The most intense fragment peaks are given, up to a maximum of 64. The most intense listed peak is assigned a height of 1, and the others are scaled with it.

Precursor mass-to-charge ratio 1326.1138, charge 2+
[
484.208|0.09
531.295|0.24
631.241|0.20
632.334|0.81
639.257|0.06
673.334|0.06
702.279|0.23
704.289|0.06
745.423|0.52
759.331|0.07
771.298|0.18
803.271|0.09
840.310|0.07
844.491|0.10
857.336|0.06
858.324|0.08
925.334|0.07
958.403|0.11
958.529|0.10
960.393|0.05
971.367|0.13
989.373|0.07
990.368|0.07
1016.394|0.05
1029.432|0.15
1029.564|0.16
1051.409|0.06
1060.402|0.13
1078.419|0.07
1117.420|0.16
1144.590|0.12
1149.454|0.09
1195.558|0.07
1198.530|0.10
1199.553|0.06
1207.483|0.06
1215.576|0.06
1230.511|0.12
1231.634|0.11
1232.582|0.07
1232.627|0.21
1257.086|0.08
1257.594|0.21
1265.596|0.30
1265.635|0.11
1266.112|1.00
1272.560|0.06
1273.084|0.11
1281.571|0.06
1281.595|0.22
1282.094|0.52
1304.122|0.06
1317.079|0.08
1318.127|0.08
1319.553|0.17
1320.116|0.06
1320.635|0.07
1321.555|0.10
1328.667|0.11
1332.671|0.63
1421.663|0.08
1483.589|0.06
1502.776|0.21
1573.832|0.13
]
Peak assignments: 531.295 y4 | 632.334 y5 | 745.423 y6 | 844.491 y7 | 958.529 y8 | 1029.564 y9 | 1060.402 b9-H2O | 1078.419 b9 | 1144.590 y10 | 1149.454 b10 | 1231.634 y11 | 1319.553 b12 | 1332.671 y12 | 1502.776 y14 | 1573.832 y15
Best hit: (fo)-LNEDM(ox)AC(pam)SVAGITSDANVLTNELR
How sure: very low, 20%
Also possible: LNEDM(ox)AC(pam)S(fo)VAGITSDANVLTNELR - very low, 10%
The site of the modification is ambiguous.
Measured neutral mass: 2650.213 Da

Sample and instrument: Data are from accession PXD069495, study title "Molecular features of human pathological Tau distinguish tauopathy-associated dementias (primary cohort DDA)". Sample: Homo sapiens. Experimental condition: material: cerebral cortex; clinical group: chronic traumatic encephalopathy; extract: sarkosyl-insoluble fraction. Peptides were produced with trypsin as the protease. MS instrument: timsTOF Pro.